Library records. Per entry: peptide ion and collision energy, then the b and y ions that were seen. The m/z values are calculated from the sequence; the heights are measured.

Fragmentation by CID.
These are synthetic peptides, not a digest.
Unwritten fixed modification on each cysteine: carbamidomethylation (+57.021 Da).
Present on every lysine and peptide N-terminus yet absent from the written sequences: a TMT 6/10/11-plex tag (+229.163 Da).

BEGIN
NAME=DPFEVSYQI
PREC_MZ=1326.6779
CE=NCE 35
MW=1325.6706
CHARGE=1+
1195.583[100] b8
1067.525[48] b7
982.488[27] y8
904.461[43] b6
817.429[68] b5
718.361[68] b4
589.318[11] b3
442.250[1] b2
END

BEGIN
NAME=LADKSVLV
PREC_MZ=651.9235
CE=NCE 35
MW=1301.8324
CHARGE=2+
1072.677[2] b6
960.593[19] y7
889.556[8] y6
886.576[1] b4
774.529[51] y5
593.384[100] b7^2
536.842[97] b6^2
529.318[59] b3
487.308[33] b5^2
443.792[8] b4^2
414.291[5] b2
343.254[9] b1
END

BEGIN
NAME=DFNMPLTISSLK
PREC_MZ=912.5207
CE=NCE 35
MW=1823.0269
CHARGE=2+
1479.844[11] y11
1448.766[6] b11
1335.682[4] b10
1332.776[10] y10
1248.650[7] b9
1218.733[18] y9
1161.618[13] b8
1087.692[100] y8
1048.533[13] b7
990.640[5] y7
947.486[12] b6
877.556[18] y6
834.402[8] b5
776.508[15] y5
737.349[72] b4
663.424[42] y4
606.308[47] b3
576.392[13] y3
492.266[10] b2
489.360[8] y2
376.276[18] y1
345.197[12] b1
END

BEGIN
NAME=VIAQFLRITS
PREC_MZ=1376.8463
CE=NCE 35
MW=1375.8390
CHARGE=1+
1271.804[67] b9
1170.756[19] b8
1057.672[87] b7
1048.615[6] y9
935.531[9] y8
901.571[81] b6
864.494[4] y7
788.487[100] b5
736.435[4] y6
641.418[76] b4
589.367[4] y5
513.360[35] b3
476.283[2] y4
442.323[28] b2
END

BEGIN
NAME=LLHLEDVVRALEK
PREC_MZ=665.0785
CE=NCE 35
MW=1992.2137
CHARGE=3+
1148.688[2] b8
1049.619[3] b7
1043.677[2] y7
950.551[41] b6
944.609[3] y6
835.524[7] b5
825.991[40] y12^2
809.480[21] b12^2
769.449[43] y11^2
744.959[8] b11^2
706.481[12] b4
700.919[10] y10^2
689.440[17] y4
688.417[3] b10^2
652.898[21] b9^2
644.377[51] y9^2
618.402[19] y3
593.397[8] b3
579.856[37] y8^2
574.847[10] b8^2
525.313[14] b7^2
522.342[100] y7^2
505.318[13] y2
475.779[26] b6^2
472.808[3] y6^2
456.338[16] b2
423.274[4] y5^2
418.266[2] b5^2
376.276[15] y1
345.223[3] y4^2
343.254[17] b1
297.202[3] b3^2
END